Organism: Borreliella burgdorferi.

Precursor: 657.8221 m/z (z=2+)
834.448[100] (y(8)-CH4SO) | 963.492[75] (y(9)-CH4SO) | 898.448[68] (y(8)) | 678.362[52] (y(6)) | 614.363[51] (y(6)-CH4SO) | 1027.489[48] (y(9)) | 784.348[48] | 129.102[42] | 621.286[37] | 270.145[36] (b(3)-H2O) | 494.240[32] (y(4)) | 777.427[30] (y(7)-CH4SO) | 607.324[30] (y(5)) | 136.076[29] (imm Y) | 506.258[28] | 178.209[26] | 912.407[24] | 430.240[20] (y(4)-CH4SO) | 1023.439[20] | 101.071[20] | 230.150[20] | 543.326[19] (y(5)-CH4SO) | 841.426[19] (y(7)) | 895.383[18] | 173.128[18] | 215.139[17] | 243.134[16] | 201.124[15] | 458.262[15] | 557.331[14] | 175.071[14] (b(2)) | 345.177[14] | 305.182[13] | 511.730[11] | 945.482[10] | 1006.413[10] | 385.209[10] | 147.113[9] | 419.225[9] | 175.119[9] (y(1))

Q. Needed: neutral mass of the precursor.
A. Multiplying (m/z − 1.00728) by 2 gives a neutral mass of 1313.630 Da.

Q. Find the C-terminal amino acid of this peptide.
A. The residue is arginine (R).

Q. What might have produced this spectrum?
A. SSIEGYAITAM(+15.99)R (0.99)

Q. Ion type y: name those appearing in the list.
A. y1, y4, y5, y6, y7, y8 and y9.

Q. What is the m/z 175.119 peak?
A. Ion y(1) is the peak at m/z 175.119: the last residue (R), charge 1+.

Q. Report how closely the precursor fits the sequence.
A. Error in ppm: +0.8 (calculated m/z 657.8216).

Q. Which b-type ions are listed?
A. b2.